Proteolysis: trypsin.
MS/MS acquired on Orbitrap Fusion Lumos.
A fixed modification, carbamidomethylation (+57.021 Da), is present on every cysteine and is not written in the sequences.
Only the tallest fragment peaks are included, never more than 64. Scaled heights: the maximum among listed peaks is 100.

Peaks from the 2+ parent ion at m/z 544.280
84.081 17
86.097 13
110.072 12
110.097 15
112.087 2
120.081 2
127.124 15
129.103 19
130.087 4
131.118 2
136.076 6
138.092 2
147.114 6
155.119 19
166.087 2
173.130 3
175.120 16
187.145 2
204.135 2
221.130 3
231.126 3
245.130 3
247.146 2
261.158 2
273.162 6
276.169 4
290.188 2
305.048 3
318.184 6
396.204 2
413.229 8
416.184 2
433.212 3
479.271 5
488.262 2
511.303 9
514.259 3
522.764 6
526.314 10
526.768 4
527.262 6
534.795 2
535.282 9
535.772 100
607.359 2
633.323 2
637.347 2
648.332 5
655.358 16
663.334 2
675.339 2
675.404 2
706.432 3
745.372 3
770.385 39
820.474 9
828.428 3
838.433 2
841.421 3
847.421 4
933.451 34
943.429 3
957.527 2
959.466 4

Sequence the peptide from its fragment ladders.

A precursor at m/z 544.280 with charge 2+ means a neutral mass of 1086.545 Da.

For the y series, read from the C-terminus and start from water plus a proton (19.018):
y1 175.120: +156.102 = R
y2 276.169: +101.049 = T
y3 413.229: +137.060 = H
y4 526.314: +113.085 = L/I
y5 655.358: +129.044 = E
y6 770.385: +115.027 = D
y7 933.451: +163.066 = Y
Remainder from the last y ion to MH+: 154.10 = K with the terminal +26.02

b ions in order from the N-terminus, measured from a proton (1.007):
b1 155.119: +154.112 = K with the terminal +26.02
b2 318.184: +163.065 = Y
b3 433.212: +115.028 = D
b5 675.339: +242.127 = a gap, perhaps E + L/I, or K + N
Going from the last b ion to the whole peptide (MH+ minus water): 394.20 = an open gap

The match is the peptide [Delta:H(2)C(2)]-KYDELHTR. Its calculated mass is 1086.546 Da. The mass differences alone cannot distinguish L from I.

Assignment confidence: 0.90
Peaks accounted for:
175.12 → y1
276.17 → y2
413.23 → y3
526.31 → y4
655.36 → y5
770.39 → y6
933.45 → y7
155.12 → b1
318.18 → b2
433.21 → b3
675.34 → b5
396.20 → y3-NH3
637.35 → y5-H2O
416.18 → b3-NH3
127.12 → a1
290.19 → a2
535.28 → parent-H2O++
535.77 → parent-NH3++
84.08 → immonium K-NH3
86.10 → immonium L/I
110.07 → immonium H
112.09 → immonium R-NH3
136.08 → immonium Y